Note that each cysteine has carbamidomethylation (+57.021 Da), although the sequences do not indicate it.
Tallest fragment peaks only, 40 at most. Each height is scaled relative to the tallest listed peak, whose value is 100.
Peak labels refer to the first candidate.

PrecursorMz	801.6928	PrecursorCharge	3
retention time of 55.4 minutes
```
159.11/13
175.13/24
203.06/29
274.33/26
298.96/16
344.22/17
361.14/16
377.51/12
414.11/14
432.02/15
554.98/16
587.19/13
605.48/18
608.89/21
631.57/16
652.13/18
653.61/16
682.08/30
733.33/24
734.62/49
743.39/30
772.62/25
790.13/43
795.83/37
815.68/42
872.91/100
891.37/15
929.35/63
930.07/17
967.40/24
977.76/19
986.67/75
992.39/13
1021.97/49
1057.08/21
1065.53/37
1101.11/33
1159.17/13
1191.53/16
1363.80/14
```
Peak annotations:
ion	m/z
y1	175.13
y8	967.40
y10	1191.53
y12	1363.80
y14^2	815.68
y15^2	872.91
y16^2	929.35
y17^2	986.67
y18^2	1021.97
y19^2	1065.53
y20^2	1101.11
y20^3	734.62
b2	203.06
b4	361.14
b5	432.02
b5-H2O	414.11
y12^2 or y18^3	682.08
prec-H2O^3	795.83
Best candidate: SDASANLDEHTASHMCSLSLTR - very strong, 99%
PTMs: only the fixed ones | Formula: C95H155N31O38S2 | Calculated monoisotopic mass: 2402.0591 Da | Precursor mass error: -1.0 ppm | Bond coverage: 11 of 21 | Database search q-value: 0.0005 | From protein: Apolipoprotein Bb, tandem duplicate 1 isoform X1 (apobb.1, A0A8M2B7H0) | Measured neutral mass: 2402.057 Da | Stretches of unproven order: S1-D2, E9-H10, T11-A12, S13-H14, M15-T21

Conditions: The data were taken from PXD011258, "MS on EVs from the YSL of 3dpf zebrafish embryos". The sample was prepared from Danio rerio. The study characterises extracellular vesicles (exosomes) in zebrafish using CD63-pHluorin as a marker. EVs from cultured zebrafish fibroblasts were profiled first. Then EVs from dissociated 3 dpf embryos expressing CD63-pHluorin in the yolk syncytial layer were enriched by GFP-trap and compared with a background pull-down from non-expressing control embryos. Recorded for this sample: material: extracellular vesicles. Cleavage enzyme: trypsin. Data were collected with HCD fragmentation on LTQ Orbitrap. Low-resolution MS/MS; allow 0.5 m/z on fragment masses.